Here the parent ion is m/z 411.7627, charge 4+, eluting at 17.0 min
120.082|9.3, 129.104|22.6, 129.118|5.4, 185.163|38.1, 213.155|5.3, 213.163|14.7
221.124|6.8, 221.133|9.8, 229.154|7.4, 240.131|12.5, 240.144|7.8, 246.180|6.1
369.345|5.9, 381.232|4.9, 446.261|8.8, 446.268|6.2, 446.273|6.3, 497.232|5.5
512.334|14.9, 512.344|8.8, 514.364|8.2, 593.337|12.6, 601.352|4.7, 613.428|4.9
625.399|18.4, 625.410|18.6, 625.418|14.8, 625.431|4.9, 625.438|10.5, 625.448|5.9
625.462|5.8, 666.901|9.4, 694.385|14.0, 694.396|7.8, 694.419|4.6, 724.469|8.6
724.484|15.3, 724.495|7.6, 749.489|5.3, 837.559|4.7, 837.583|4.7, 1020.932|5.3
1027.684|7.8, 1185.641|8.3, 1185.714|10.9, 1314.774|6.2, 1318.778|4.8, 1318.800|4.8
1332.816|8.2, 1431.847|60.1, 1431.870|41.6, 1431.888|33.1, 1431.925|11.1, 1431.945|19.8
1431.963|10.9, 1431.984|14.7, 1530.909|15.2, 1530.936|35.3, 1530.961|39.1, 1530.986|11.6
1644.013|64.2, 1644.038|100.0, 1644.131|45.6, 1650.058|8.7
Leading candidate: IVIVRAGKITFAEKV, 0.99
Theoretical neutral mass: 1643.0134 Da
Precursor error: +5.0 ppm
Intensity explained: 28%
Bond coverage: 8 of 14
Organism: Homo sapiens
Residues the ladder does not order: V4-K8, A12-E13, K14-V15
Assigned peaks: 120.082 is immonium F, 185.163 is a2, 213.163 is b2, 229.154 is y2-NH3, 246.180 is y2, 446.261 is y4, 593.337 is y5, 601.352 is y11-H2O++, 694.385 is y6, 837.559 is b8, 1318.778 is y12, 1431.870 is y13, 1530.936 is y14, 1644.013 is p

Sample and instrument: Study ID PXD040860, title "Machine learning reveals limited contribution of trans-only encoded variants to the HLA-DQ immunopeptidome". Organism: Homo sapiens. Digestion protocol: none (no protease). Instrument: TripleTOF 5600.